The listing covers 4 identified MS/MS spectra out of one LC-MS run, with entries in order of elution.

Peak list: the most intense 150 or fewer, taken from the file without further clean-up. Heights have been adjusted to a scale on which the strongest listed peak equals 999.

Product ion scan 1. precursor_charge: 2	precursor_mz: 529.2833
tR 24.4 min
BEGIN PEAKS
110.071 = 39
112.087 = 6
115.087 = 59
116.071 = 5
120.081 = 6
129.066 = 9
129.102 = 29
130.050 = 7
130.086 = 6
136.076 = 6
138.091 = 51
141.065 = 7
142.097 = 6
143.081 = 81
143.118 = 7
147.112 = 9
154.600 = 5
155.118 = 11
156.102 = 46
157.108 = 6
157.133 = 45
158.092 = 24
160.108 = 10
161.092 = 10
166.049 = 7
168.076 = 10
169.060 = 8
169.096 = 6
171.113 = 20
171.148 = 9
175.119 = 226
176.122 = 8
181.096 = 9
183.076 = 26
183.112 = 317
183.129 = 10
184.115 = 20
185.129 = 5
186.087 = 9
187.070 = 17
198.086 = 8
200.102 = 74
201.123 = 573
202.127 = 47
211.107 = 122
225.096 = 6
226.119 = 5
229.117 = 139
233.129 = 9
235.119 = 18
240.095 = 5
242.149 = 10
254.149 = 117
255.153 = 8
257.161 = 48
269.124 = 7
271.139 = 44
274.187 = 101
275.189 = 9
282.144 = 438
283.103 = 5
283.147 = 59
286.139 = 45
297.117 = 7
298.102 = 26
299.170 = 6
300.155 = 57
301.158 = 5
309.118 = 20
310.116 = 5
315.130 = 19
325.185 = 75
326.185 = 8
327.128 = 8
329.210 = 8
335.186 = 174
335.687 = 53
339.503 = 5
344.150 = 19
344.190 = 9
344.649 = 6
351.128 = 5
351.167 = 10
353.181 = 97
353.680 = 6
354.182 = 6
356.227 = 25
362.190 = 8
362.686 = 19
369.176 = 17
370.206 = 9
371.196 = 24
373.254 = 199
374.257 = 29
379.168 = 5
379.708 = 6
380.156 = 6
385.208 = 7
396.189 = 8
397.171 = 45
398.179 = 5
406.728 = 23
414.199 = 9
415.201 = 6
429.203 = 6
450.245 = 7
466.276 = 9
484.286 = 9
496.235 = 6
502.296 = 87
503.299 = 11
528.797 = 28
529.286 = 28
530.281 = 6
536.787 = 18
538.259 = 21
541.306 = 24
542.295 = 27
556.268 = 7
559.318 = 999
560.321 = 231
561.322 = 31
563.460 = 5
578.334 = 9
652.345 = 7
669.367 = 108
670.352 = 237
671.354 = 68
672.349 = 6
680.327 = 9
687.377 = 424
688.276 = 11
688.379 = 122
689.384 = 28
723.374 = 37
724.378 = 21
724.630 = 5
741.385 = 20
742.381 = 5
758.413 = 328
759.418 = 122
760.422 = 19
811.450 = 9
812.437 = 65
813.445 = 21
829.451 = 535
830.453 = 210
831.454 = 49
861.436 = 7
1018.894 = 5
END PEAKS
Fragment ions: y1 = 175.12, y2 = 274.19, y3 = 373.25, y4 = 502.30, y5 = 559.32, y6 = 687.38, y6^2 = 344.19, y7 = 758.41, y7^2 = 379.71, y8 = 829.45, b2 = 229.12, b3 = 300.16, b6 = 556.27, y1-H2O = 157.11, y1-NH3 = 158.09, y2-NH3 = 257.16, y3-NH3 = 356.23, y4-H2O = 484.29, y5-H2O = 541.31, y5-NH3 = 542.30, y6-H2O = 669.37, y6-NH3 = 670.35, y6-H2O^2 = 335.19, y7-NH3 = 741.39, b2-H2O = 211.11, b3-H2O = 282.14, b4-H2O = 353.18, b6-H2O = 538.26, a2 = 201.12, prec^2 = 529.29, int. AA-CO = 115.09, int. AA = 143.08, int. VA-CO = 143.12, int. GE-H2O = 169.06, int. VA = 171.11, int. QG = 186.09, int. GE = 187.07, int. AQ = 200.10, int. VAA = 242.15, int. AAQ = 271.14, int. GEV = 286.14, int. QGE-H2O = 297.12, int. QGE = 315.13, int. VAAQ = 370.21, int. GEVV = 385.21, int. QGEV = 414.20, imm R-NH3 = 112.09, y1 isotope = 176.12, a2 isotope = 202.13, y2 isotope = 275.19, b3-H2O isotope = 283.15, b3 isotope = 301.16, y6-H2O^2 isotope = 335.69, b4-H2O isotope = 354.18, y3 isotope = 374.26, y4 isotope = 503.30, y5 isotope = 560.32, y5 2nd isotope = 561.32, y6-NH3 isotope = 671.35, y6 isotope = 688.38, y6 2nd isotope = 689.38, y7 isotope = 759.42, y7 2nd isotope = 760.42, y8 isotope = 830.45, y8 2nd isotope = 831.45
What it could be:
- EVAAQGEVVR | high
Molecular formula: C44H76N14O16 | Precursor error: -4.1 ppm | Backbone bonds with an ion: 8 of 9 | Residues whose order the peaks leave open: E1-V2

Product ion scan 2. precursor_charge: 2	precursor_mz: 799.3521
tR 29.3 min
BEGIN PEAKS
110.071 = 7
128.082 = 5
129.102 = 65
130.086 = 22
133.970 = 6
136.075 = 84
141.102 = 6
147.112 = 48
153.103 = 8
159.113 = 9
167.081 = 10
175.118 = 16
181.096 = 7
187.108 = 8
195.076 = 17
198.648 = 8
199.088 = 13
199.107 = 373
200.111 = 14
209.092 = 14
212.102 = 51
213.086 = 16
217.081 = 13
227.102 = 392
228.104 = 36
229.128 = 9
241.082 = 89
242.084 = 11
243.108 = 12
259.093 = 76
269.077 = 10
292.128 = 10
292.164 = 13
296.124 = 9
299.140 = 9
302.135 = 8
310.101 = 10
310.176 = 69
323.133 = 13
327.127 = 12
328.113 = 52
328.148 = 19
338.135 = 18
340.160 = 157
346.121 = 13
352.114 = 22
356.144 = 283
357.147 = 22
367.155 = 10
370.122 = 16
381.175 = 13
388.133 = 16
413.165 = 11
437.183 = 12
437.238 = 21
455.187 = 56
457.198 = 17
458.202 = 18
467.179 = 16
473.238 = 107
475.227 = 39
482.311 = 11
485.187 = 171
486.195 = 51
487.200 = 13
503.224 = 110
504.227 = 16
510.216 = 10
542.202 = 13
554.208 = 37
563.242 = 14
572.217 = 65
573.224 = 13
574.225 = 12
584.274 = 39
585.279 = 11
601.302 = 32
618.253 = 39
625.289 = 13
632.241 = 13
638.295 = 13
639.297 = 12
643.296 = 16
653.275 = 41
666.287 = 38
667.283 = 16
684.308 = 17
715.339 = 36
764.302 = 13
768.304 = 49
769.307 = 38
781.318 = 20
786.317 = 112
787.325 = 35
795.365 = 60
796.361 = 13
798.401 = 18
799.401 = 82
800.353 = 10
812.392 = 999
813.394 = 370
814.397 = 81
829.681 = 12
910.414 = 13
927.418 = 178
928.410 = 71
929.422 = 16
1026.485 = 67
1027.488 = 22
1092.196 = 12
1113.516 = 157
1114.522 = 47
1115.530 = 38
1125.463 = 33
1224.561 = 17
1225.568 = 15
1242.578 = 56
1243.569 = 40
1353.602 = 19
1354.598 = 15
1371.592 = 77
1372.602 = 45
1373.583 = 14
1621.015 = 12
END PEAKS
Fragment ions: y1 = 147.11, y2 = 310.18, y3 = 473.24, y4 = 601.30, y5 = 715.34, y6 = 812.39, y7 = 927.42, y8 = 1026.49, y9 = 1113.52, y11 = 1371.59, b2 = 227.10, b3 = 356.14, b4 = 485.19, b5 = 572.22, b7 = 786.32, b10 = 1125.46, y1-H2O = 129.10, y1-NH3 = 130.09, y2-H2O = 292.16, y4-NH3 = 584.27, y6-NH3 = 795.37, y10-H2O = 1224.56, y11-H2O = 1353.60, b2-H2O = 209.09, b3-H2O = 338.14, b4-H2O = 467.18, b5-H2O = 554.21, b6-H2O = 653.28, b7-H2O = 768.30, a2 = 199.11, a3 = 328.15, int. SV-CO = 159.11, int. SV = 187.11, int. PN = 212.10, int. DP = 213.09, int. ES = 217.08, int. EE-H2O = 241.08, int. NQ = 243.11, int. EE = 259.09, int. QY = 292.13, int. SVD = 302.14, int. DPN = 327.13, int. EES-H2O = 328.11, int. PNQ = 340.16, int. EES = 346.12, int. EEE-H2O = 370.12, int. EEE = 388.13, int. DPNQ = 455.19, int. PNQY = 503.22, int. PNQYY = 666.29, imm Y = 136.08, a2 isotope = 200.11, b2 isotope = 228.10, int. EE-H2O isotope = 242.08, b3 isotope = 357.15, b4 isotope = 486.20, b4 2nd isotope = 487.20, int. PNQY isotope = 504.23, b5 isotope = 573.22, y4-NH3 isotope = 585.28, b7-H2O isotope = 769.31, b7 isotope = 787.33, y6-NH3 isotope = 796.36, y6 isotope = 813.39, y6 2nd isotope = 814.40, y8 isotope = 1027.49, y9 isotope = 1114.52, y9 2nd isotope = 1115.53, y10-H2O isotope = 1225.57, y11-H2O isotope = 1354.60, y11 isotope = 1372.60
What it could be:
- PEEESVDPNQYYK | high
Molecular formula: C70H100N16O27 | Precursor error: -3.0 ppm | Backbone bonds with an ion: 11 of 12 | Residues whose order the peaks leave open: P1-E2

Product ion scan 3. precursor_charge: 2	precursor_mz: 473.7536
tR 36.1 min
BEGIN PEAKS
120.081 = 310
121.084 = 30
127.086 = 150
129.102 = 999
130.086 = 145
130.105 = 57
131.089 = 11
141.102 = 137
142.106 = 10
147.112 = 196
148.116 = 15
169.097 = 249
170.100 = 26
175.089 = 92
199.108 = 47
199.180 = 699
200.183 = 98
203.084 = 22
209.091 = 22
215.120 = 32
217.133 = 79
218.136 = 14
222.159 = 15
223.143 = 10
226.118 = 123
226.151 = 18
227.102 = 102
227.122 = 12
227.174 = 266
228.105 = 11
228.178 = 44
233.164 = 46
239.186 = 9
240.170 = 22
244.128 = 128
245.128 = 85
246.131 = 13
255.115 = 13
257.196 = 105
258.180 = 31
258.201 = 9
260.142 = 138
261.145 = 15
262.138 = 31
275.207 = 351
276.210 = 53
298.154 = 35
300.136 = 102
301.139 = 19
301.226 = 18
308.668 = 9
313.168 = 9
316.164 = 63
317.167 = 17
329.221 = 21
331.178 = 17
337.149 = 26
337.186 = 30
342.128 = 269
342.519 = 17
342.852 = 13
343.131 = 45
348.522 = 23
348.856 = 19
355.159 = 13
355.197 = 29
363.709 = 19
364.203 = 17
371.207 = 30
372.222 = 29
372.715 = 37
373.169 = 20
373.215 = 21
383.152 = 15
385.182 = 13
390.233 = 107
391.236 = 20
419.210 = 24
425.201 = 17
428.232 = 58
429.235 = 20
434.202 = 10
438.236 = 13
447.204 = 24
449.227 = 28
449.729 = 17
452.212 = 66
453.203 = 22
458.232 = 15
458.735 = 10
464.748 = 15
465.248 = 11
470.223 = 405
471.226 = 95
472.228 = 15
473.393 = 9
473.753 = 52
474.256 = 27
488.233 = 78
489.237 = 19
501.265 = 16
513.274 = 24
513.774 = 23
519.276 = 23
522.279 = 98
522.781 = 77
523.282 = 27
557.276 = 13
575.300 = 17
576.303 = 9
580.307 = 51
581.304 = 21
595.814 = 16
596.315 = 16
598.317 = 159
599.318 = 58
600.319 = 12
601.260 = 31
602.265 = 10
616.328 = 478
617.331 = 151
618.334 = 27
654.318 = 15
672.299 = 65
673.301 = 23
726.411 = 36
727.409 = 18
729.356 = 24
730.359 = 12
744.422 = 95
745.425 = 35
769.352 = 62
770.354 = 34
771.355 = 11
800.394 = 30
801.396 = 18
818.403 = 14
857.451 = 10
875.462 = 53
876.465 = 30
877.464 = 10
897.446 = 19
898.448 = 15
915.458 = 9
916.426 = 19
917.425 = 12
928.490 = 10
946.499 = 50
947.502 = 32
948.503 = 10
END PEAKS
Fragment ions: y1 = 147.11, y2 = 275.21, y3 = 390.23, y4 = 519.28, y4^2 = 260.14, y5 = 616.33, y5^2 = 308.67, y6 = 744.42, y6^2 = 372.72, y7 = 875.46, y7^2 = 438.24, b2 = 203.08, b3 = 331.18, b4 = 428.23, b5 = 557.28, b6 = 672.30, b7 = 800.39, y1-H2O = 129.10, y1-NH3 = 130.09, y2-H2O = 257.20, y2-NH3 = 258.18, y3-H2O = 372.22, y4-H2O = 501.27, y5-H2O = 598.32, y6-H2O = 726.41, y6-H2O^2 = 363.71, y6-NH3^2 = 364.20, y7-H2O = 857.45, b3-H2O = 313.17, a2 = 175.09, prec-H2O^2 = 464.75, prec^2 = 473.75, prec = 946.50, int. KPE-H2O = 337.19, int. PED = 342.13, int. EDK-H2O = 355.16, int. KPE = 355.20, int. EDK = 373.17, int. KPED = 470.22, y1-H2O isotope = 130.11, y1-NH3 isotope = 131.09, y1 isotope = 148.12, y2-H2O isotope = 258.20, y2 isotope = 276.21, int. PED isotope = 343.13, y6^2 isotope = 373.22, y3 isotope = 391.24, b4 isotope = 429.24, prec-H2O^2 isotope = 465.25, int. KPED isotope = 471.23, int. KPED 2nd isotope = 472.23, prec^2 isotope = 474.26, y5-H2O isotope = 599.32, y5-H2O 2nd isotope = 600.32, y5 isotope = 617.33, y5 2nd isotope = 618.33, b6 isotope = 673.30, y6-H2O isotope = 727.41, y6 isotope = 745.43, b7 isotope = 801.40, y7 isotope = 876.47, y7 2nd isotope = 877.46, prec isotope = 947.50, prec 2nd isotope = 948.50
What it could be:
- AMKPEDKK | high
Molecular formula: C40H71N11O13S | Precursor error: -2.9 ppm | Backbone bonds with an ion: 7 of 7 | Residues whose order the peaks leave open: none

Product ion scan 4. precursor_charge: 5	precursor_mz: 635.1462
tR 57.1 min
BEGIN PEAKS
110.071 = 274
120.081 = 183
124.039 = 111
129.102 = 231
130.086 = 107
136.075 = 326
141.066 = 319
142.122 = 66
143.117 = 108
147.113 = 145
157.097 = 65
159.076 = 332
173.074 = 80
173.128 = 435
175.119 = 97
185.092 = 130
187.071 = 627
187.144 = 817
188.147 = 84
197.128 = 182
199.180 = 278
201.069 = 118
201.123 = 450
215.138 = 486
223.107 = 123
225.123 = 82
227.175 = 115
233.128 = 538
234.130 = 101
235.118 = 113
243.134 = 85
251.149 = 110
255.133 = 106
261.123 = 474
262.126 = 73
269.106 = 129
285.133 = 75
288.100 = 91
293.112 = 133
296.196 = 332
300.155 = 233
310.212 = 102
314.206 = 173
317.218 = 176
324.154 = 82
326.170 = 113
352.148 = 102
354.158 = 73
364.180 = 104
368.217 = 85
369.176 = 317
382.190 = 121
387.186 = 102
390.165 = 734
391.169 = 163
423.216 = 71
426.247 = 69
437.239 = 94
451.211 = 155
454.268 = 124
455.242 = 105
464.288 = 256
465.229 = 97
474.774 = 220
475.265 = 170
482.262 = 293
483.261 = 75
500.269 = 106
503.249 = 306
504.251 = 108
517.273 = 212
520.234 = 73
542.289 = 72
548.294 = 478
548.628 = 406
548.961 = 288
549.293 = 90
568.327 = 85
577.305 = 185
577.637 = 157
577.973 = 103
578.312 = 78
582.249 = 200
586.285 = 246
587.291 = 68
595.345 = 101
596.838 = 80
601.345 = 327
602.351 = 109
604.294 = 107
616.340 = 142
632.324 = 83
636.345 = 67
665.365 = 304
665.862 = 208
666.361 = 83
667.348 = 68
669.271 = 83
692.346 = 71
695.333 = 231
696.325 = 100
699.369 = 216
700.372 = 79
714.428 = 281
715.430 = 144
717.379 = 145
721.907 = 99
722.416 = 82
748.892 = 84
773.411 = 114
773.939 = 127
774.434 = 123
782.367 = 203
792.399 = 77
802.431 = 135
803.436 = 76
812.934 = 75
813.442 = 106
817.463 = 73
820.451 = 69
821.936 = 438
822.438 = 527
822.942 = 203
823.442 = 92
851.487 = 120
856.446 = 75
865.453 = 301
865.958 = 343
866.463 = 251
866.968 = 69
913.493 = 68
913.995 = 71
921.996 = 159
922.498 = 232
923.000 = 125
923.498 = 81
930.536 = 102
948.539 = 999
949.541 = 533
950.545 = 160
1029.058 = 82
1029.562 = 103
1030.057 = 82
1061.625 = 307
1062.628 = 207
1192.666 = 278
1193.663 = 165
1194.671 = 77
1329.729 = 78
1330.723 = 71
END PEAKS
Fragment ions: y1 = 147.11, y3 = 317.22, y4 = 464.29, y5 = 601.35, y5^3 = 201.12, y6 = 714.43, y7 = 851.49, y7^2 = 426.25, y8 = 948.54, y8^2 = 474.77, y9 = 1061.63, y10 = 1192.67, y10^2 = 596.84, y11 = 1329.73, y11^2 = 665.37, y12^2 = 721.91, b2 = 243.13, y1-H2O = 129.10, y1-NH3 = 130.09, b2-H2O = 225.12, a2 = 215.14, int. LSI-H2O = 296.20, int. LSI = 314.21, int. LHM = 382.19, int. PYE = 390.17, int. LHFG = 455.24, int. IPYE = 503.25, int. PYEIT = 604.29, int. PYEITL = 717.38, imm H = 110.07, imm F = 120.08, imm Y = 136.08, int. PYE isotope = 391.17, int. IPYE isotope = 504.25, y5 isotope = 602.35, y11^2 isotope = 665.86, y11^2 2nd isotope = 666.36, y6 isotope = 715.43, y8 isotope = 949.54, y8 2nd isotope = 950.55, y9 isotope = 1062.63, y10 isotope = 1193.66, y10 2nd isotope = 1194.67, y11 isotope = 1330.72
What it could be:
- ELSIIPYEITLLSPC(+57.02)LHMLPHLHFGLK | fairly high
Molecular formula: C149H235N35O37S2 | Precursor error: -2.5 ppm | Backbone bonds with an ion: 12 of 26 | Residues whose order the peaks leave open: E1-L2, S3-C15, G25-L26

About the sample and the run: Sample organism: Homo sapiens. Tandem mass spectra were obtained by HCD.